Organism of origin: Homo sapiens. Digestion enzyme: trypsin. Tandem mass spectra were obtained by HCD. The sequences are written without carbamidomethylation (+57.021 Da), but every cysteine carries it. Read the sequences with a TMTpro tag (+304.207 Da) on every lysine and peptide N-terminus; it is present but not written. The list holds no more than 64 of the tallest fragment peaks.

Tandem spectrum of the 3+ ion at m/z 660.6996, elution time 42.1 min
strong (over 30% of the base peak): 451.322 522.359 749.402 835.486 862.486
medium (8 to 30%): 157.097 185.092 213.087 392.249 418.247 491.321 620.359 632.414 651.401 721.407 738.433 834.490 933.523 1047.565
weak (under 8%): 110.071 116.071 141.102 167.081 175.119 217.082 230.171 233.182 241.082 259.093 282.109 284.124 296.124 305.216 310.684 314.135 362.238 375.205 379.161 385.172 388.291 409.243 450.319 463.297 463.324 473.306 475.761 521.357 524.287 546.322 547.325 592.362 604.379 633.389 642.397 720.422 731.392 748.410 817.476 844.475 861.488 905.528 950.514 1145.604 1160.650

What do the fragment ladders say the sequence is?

Neutral mass 1979.077 Da (precursor m/z 660.6996, 3+).

From the C-terminus, the y series, with water plus one proton (19.018) as its origin:
y1 451.322: +432.304 = K(+304.21)
y2 522.359: +71.037 = A
y3 651.401: +129.042 = E
y4 738.433: +87.032 = S
y5 835.486: +97.053 = P
y6 950.514: +115.028 = D
y7 1047.565: +97.051 = P
Between the last y ion and the whole peptide (MH+): 932.52 = a gap, left open

With a proton (1.007) as the starting point, the b ladder from the N-terminus reads:
b1 392.249: +391.242 = S with the terminal +304.21
b2 491.321: +99.072 = V
b3 620.359: +129.038 = E
b4 749.402: +129.043 = E
b5 862.486: +113.084 = L/I
b6 933.523: +71.037 = A
b8 1145.604: +212.081 = maybe D + P; order not shown

We match the spectrum to SVEEIAPDPSEAK, calculated mass 1979.071 Da. The ladders do not distinguish L from I.

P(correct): 99%
Fragment matches:
157.097  internal-PS-CO
167.081  internal-PS-H2O
185.092  internal-PS
213.087  internal-PD
217.082  internal-SE
241.082  internal-EE-H2O
259.093  internal-EE
284.124  internal-APD
296.124  internal-PSE-H2O
305.216  whole tag
314.135  internal-PSE
385.172  internal-PSEA
392.249  b(1)
409.243  y(5)-H2O++
418.247  y(5)++
451.322  y(1)
463.324  a(2)
473.306  b(2)-H2O
475.761  y(6)++
491.321  b(2)
522.359  y(2)
524.287  y(7)++
592.362  a(3)
620.359  b(3)
633.389  y(3)-H2O
651.401  y(3)
720.422  y(4)-H2O
721.407  y(4)-NH3
731.392  b(4)-H2O
738.433  y(4)
749.402  b(4)
817.476  y(5)-H2O
834.490  a(5)
835.486  y(5)
844.475  b(5)-H2O
862.486  b(5)
905.528  a(6)
933.523  b(6)
950.514  y(6)
1047.565  y(7)
1145.604  b(8)